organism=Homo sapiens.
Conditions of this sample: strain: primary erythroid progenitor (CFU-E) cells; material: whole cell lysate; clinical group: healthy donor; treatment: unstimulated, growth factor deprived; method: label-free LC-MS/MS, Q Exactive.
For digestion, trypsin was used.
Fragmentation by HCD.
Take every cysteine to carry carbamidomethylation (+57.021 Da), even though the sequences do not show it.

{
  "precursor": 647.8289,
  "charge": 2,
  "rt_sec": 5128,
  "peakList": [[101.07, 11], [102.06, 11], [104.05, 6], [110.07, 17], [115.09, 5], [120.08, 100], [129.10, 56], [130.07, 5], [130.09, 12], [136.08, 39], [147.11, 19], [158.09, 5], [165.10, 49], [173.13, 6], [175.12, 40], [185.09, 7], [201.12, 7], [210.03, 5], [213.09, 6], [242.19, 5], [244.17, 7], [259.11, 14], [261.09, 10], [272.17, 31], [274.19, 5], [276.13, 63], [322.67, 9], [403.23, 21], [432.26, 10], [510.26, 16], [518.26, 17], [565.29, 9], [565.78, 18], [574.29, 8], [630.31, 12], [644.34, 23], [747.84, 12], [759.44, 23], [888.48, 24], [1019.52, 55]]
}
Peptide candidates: {"FQMELKDVER": "99%"}
Modified residues: none; Formula: C56H91N15O18S; Calculated monoisotopic mass: 1293.6387 Da; Mass error: +3.5 ppm; Explained intensity: 57%; Bond coverage: 7 of 9; Protein match: DNA repair protein RAD50 (RAD50, Q92878); Species: Homo sapiens; Neutral mass: 1293.643 Da
Ion assignments:
101.07 immonium Q
102.06 immonium E
104.05 immonium M
120.08 immonium F
158.09 y1-17
175.12 y1
242.19 internal LK
259.11 b2-17
261.09 internal ME
276.13 b2
403.23 y3
510.26 y8^2
518.26 y4
565.29 y9-18^2
565.78 y9-17^2
574.29 y9^2
759.44 y6
888.48 y7
1019.52 y8